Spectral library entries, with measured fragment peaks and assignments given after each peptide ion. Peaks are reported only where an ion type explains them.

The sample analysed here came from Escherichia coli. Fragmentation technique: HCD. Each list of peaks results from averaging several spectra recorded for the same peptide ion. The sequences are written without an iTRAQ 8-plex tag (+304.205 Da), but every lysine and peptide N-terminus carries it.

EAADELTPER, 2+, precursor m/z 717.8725
102.055: 9.6 = Imm-E
158.093: 10.0 = y1-17
175.120: 100.0 = y1
305.210: 31.4 = whole tag
384.188: 50.6 = y3-17
401.215: 36.8 = y3
434.254: 89.8 = b1
505.290: 24.9 = b2
615.348: 17.4 = y5
691.352: 25.9 = b4
744.389: 58.5 = y6
820.389: 29.2 = b5
859.413: 12.2 = y7
930.456: 14.7 = y8
933.477: 9.1 = b6
1001.488: 50.9 = y9
ID confidence: 0.99

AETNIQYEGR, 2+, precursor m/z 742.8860
101.072: 11.7 = Imm-Q
136.077: 25.3 = Imm-Y
158.093: 32.9 = y1-17
175.120: 69.9 = y1
215.115: 20.8 = y2-17
216.099: 11.1 = internal TN
232.141: 100.0 = y2
305.210: 26.8 = whole tag
348.253: 12.4 = a1
361.187: 14.3 = y3
376.248: 84.3 = b1
477.298: 10.8 = a2
505.291: 37.5 = b2
507.224: 9.9 = y4-17
524.250: 21.4 = y4
606.343: 12.6 = b3
635.284: 11.6 = y5-17
652.308: 18.2 = y5
720.384: 47.2 = b4
734.378: 14.6 = p-17(2+)
765.396: 13.9 = y6
833.468: 21.9 = b5
879.438: 15.1 = y7
961.529: 20.3 = b6
980.483: 45.9 = y8
1109.527: 54.6 = y9
ID confidence: 0.99

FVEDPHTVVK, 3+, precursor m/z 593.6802
102.056: 3.3 = Imm-E
110.073: 77.8 = Imm-H
173.130: 3.6 = internal TV-28
201.126: 3.1 = internal TV
207.126: 20.2 = internal PH-28
235.121: 100.0 = internal PH
239.116: 8.6 = internal HT
305.212: 14.0 = whole tag
318.159: 7.5 = internal PHT-18
336.169: 7.1 = internal PHT
424.287: 8.4 = a1
435.284: 17.7 = y5-18(2+)
444.286: 10.8 = y5(2+)
451.320: 35.5 = y1
452.279: 33.4 = b1
483.809: 10.7 = y6-18(2+)
492.817: 6.4 = y6(2+)
515.271: 5.2 = b6(2+)
523.357: 3.6 = a2
550.389: 24.9 = y2
551.349: 10.7 = b2
556.791: 4.1 = b7-18(2+)
649.458: 16.8 = y3
680.399: 12.2 = b3
732.497: 7.7 = y4-18
750.506: 27.4 = y4
795.423: 66.9 = b4
892.476: 5.7 = b5
ID confidence: 0.99